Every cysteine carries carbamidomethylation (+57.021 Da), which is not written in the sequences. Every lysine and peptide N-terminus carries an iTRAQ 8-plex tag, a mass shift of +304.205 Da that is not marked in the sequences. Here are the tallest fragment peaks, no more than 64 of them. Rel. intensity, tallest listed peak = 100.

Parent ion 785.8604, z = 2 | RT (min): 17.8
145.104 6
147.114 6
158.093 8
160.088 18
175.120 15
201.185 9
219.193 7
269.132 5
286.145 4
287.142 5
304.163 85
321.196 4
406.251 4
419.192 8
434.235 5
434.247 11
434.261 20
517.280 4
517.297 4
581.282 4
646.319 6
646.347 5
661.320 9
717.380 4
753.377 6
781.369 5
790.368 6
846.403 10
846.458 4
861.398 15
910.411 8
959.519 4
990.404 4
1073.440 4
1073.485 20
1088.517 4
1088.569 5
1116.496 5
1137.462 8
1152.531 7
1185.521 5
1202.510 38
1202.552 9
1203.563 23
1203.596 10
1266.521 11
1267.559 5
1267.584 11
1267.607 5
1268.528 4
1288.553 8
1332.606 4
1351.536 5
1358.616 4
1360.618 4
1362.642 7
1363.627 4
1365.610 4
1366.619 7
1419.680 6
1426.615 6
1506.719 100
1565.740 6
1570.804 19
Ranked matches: {"EM(+15.99)EAELEDER": "very high"}
Mods: oxidation on M2; Formula: C56[13C]7H103N16[15N]O27S; Precursor error: -4.6 ppm; Share of listed intensity explained: 36%; From protein: Myosin-9 (Myh9, Q8VDD5); Residues the ladder does not order: L6-E7
Fragment annotation: y2 = 304.163; b1 = 434.261; y9-CH4SO = 1073.485; y1 = 175.120; y7 = 861.398; y5 = 661.320; y3 = 419.192; b5 = 910.411; y9 = 1137.462; y1-NH3 = 158.093; b7 = 1152.531; y6 = 790.368; a4 = 753.377; b8 = 1267.559; b4 = 781.369; b9-CH4SO = 1332.606; b2-CH4SO = 517.297; y2-H2O = 286.145; b2 = 581.282; b4-CH4SO = 717.380

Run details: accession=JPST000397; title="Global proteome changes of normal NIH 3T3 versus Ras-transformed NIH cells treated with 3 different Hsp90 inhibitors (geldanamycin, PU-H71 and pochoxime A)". Sample species: Mus musculus. Experimental condition: material: cultured fibroblast cells; time: 24 h treatment; medium: DMEM with 10% fetal bovine serum; mixed in run: normal NIH-3T3 and Ras-transformed NIH-3T3 cells treated with vehicle (DMSO), geldanamycin, PU-H71 or pochoxime A. The protease used was trypsin. The spectra were recorded on TripleTOF 5600.